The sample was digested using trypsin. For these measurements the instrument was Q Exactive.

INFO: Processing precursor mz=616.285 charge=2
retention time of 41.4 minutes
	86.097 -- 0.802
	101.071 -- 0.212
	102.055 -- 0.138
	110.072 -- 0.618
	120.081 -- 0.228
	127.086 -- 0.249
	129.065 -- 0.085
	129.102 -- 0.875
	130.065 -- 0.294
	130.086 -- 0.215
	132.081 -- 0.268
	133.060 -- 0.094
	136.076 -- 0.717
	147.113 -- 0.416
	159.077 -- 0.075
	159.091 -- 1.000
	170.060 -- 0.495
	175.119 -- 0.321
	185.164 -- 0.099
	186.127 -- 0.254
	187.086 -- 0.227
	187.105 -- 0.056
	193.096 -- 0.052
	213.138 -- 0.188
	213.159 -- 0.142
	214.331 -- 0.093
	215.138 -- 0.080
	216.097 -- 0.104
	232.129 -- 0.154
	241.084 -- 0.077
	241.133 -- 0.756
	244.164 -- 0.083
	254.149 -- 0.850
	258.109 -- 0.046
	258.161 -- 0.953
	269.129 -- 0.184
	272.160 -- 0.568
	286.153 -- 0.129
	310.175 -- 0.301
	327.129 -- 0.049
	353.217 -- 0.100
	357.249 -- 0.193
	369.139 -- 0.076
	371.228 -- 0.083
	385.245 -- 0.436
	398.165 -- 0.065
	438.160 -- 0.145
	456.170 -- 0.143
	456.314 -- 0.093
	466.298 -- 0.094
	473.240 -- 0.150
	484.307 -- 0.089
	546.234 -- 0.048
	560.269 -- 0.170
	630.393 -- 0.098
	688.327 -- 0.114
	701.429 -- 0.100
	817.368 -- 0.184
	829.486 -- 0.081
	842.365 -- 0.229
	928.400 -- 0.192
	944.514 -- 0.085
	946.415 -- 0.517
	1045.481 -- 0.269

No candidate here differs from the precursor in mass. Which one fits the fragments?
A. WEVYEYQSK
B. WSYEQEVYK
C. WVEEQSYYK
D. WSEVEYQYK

Answer: C
The matched b and y ions number 3 for A, 3 for B, 9 for C and 3 for D.

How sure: 0.99
Assigned peaks:
159.091: Imm-W
258.161: a2+
129.102: y1-H2O+
136.076: Imm-Y
946.415: y7+
147.113: y1+
310.175: y2+
1045.481: y8+
130.086: y1-NH3+
101.071: Imm-Q
928.400: y7-H2O+
817.368: y6+
560.269: y4+
473.240: y3+
102.055: Imm-E
286.153: b2+
688.327: y5+